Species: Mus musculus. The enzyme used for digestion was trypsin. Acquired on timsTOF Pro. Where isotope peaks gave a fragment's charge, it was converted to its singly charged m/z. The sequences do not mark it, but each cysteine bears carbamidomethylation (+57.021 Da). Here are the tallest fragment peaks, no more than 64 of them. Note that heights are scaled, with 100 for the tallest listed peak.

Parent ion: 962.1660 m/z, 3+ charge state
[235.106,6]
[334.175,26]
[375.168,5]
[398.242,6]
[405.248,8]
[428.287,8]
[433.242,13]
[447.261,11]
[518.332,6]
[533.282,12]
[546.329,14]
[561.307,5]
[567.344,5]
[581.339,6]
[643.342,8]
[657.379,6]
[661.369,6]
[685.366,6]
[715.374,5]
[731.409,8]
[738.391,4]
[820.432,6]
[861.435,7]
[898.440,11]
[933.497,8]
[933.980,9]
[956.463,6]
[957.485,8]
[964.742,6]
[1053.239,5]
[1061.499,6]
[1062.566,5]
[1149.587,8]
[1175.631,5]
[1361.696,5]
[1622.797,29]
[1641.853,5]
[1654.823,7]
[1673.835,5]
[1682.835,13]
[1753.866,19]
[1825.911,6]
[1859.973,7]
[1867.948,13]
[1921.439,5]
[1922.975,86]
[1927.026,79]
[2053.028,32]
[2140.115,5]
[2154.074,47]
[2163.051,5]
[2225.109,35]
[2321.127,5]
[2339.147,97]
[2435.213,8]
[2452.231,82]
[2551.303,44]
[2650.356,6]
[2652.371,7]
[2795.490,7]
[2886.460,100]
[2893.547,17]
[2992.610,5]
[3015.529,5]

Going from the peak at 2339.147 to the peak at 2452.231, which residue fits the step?
Gap of 113.084 observed, consistent with residue mass 113.084 for leucine or isoleucine (L/I).

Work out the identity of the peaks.
- y7, 898.440
- y8, 1061.499
- y15, 1753.866
- y16²⁺, 933.980
- y17, 2053.028
- y18, 2154.074
- y19, 2225.109
- y20, 2339.147
- y21, 2452.231
- y22, 2551.303
- y23, 2650.356
- b2, 235.106
- b3, 334.175
- b4, 433.242
- b5, 546.329
- b7, 731.409
- y20-H2O, 2321.127
- y21-NH3, 2435.213
- b6-NH3, 643.342
- a4, 405.248
- a5, 518.332
- internal-VLNA, 398.242

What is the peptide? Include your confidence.
YAVVLNATWLVNSAAHLYGYRPYDK (prob. 0.99)

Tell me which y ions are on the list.
y7, y8, y15, y16, y17, y18, y19, y20, y21, y22 and y23.

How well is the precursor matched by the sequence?
That is an error of +1.9 ppm, since the calculated m/z is 962.1642.

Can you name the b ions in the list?
b2, b3, b4, b5 and b7.